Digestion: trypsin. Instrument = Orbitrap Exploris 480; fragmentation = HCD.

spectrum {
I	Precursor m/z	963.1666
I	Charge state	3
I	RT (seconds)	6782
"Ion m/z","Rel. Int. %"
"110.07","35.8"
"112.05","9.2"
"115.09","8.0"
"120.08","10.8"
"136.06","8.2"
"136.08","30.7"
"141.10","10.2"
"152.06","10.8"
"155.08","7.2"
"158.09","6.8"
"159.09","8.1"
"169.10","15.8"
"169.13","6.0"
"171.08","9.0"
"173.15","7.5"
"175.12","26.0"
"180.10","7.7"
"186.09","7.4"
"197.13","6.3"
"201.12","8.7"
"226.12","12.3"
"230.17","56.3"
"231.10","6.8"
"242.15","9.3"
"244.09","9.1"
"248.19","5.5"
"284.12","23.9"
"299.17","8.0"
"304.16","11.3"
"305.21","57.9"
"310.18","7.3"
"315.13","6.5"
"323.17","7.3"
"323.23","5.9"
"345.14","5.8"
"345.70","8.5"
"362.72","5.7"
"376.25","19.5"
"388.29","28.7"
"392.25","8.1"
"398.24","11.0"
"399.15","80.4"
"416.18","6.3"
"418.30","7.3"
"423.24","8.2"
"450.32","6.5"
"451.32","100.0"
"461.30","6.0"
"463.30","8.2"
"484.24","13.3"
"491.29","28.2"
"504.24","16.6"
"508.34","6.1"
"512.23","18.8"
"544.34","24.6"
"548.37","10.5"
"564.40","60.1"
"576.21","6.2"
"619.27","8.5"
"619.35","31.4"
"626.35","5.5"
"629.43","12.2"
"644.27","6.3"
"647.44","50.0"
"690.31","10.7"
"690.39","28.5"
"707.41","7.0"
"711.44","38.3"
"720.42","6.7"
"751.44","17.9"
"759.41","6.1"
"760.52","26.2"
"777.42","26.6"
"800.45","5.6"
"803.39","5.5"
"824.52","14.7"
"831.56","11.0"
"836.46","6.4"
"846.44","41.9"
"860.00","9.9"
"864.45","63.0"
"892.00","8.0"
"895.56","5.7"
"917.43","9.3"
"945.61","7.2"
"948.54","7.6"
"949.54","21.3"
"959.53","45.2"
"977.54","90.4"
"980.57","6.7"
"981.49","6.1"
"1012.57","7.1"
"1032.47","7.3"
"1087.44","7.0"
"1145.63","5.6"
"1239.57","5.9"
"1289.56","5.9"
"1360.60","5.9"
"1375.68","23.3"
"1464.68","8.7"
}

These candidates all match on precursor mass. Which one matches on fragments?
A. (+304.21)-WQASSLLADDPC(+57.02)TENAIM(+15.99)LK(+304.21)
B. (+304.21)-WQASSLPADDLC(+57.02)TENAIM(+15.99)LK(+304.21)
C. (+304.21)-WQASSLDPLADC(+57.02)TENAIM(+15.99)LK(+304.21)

Answer: B
Series b and y, matched ions: 11 for A, 13 for B and 11 for C.

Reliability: very strong, 99%
Marked peaks: 159.09 (imm(W)), 284.12 (internal-PAD), 299.17 (internal-NAI), 305.21 (cleaved tag), 315.13 (internal-ENA), 345.14 (internal-TEN), 399.15 (internal-PADD), 416.18 (internal-TENA), 451.32 (y1), 463.30 (a1), 491.29 (b1), 512.23 (internal-PADDL), 564.40 (y2), 619.35 (b2), 647.44 (y3-CH4SO), 690.39 (b3), 711.44 (y3), 759.41 (b4-H2O), 760.52 (y4-CH4SO), 777.42 (b4), 824.52 (y4), 831.56 (y5-CH4SO), 836.46 (a5), 846.44 (b5-H2O), 864.45 (b5), 895.56 (y5), 945.61 (y6-CH4SO), 949.54 (a6), 959.53 (b6-H2O), 977.54 (b6), 1145.63 (b8), 1375.68 (b10)
Another precursor seems to contribute: (+304.21)-M(+15.99)VSLLQEK(+304.21)NDLQLQVQAEQDNLADAEER, 4+, precursor 963.75. Ions: 175.12 (y1), 304.16 (y2), 504.24 (y4), 619.27 (y5), 690.31 (y6), 751.44 (b4), 803.39 (y7), 917.43 (y8), 1289.56 (y11), 1360.60 (y12)